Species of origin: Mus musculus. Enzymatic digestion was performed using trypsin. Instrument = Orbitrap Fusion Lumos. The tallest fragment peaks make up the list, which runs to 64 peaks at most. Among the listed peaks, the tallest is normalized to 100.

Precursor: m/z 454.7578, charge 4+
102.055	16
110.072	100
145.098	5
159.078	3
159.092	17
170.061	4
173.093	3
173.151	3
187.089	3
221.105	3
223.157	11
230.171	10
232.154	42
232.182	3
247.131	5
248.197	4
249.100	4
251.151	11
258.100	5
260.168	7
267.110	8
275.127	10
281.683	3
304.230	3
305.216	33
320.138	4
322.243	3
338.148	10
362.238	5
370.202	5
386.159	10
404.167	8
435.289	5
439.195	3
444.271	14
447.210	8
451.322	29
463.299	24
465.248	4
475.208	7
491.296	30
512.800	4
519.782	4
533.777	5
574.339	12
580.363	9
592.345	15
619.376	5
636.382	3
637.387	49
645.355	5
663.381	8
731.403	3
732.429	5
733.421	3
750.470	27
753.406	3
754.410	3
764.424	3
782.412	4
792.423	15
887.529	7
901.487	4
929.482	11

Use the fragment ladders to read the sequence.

Neutral precursor mass: 1815.002 Da, from m/z 454.7578 at charge 4+.

y ladder (C-terminus first), start = water + proton (19.018):
y1 451.322: +432.304 = K(+304.21)
y2 580.363: +129.041 = E
y3 637.387: +57.024 = G
y4 750.470: +113.083 = L/I
y5 887.529: +137.059 = H
MH+ minus the last y ion: 928.48 = a gap (residues unknown)

b ladder as read from the N-terminus, with a proton (1.007) as the base:
b1 491.296: +490.289 = W with the terminal +304.21
b2 592.345: +101.049 = T
b3 663.381: +71.036 = A
b4 792.423: +129.042 = E
b5 929.482: +137.059 = H

So the match is [+304.2071]-WTAEHHLGEK[+304.2071], and its mass works out to 1814.992 Da. The ladders do not distinguish L from I.

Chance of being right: 99%
Fragment ions: 102.055 imm(E) | 110.072 imm(H) | 145.098 TA-CO internal | 159.092 imm(W) | 173.093 TA internal | 223.157 HL-CO internal | 247.131 HH-CO internal | 249.100 EH-H2O internal | 251.151 HL internal | 267.110 EH internal | 275.127 HH internal | 281.683 y2-H2O 2+ | 305.216 tag ion | 320.138 AEH-H2O internal | 338.148 AEH internal | 386.159 EHH-H2O internal | 404.167 EHH internal | 439.195 TAEH internal | 444.271 y5 2+ | 451.322 y1 | 463.299 a1 | 465.248 b5 2+ | 475.208 AEHH internal | 491.296 b1 | 512.800 y6 2+ | 533.777 b6 2+ | 574.339 b2-H2O | 580.363 y2 | 592.345 b2 | 619.376 y3-H2O | 637.387 y3 | 663.381 b3 | 750.470 y4 | 764.424 a4 | 792.423 b4 | 887.529 y5 | 901.487 a5 | 929.482 b5